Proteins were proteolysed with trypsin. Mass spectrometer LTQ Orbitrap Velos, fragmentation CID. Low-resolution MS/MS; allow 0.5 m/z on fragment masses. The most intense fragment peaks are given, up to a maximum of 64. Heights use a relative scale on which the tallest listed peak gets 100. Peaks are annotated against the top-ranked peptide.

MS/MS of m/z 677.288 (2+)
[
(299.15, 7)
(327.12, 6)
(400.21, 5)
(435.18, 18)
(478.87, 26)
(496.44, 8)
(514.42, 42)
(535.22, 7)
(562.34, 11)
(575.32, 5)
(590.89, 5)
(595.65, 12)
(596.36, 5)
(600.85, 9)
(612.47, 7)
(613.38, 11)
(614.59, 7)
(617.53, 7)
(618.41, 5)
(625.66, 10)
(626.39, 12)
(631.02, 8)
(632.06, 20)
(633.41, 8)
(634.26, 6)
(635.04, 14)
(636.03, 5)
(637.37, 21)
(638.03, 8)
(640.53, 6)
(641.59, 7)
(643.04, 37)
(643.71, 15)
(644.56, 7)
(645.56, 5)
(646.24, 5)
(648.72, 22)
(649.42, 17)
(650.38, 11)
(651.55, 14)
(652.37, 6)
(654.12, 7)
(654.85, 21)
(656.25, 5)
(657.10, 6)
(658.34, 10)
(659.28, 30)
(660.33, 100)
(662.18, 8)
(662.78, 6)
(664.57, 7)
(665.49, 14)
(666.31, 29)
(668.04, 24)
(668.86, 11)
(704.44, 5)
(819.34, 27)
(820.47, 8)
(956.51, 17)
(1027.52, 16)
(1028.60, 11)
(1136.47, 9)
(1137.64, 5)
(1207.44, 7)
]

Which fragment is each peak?
299.15 (a2) | 327.12 (b2) | 478.87 (y8^2) | 514.42 (y9^2) | 535.22 (b4) | 575.32 (y5) | 704.44 (y6) | 819.34 (y7) | 820.47 (y7+i) | 956.51 (y8) | 1027.52 (y9) | 1028.60 (y9+i) | 1136.47 (b9) | 1137.64 (b9+i) | 1207.44 (b10)

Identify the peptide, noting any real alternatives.
YYAHDENNEAK, 0.99

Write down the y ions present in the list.
y5, y6, y7, y8 and y9.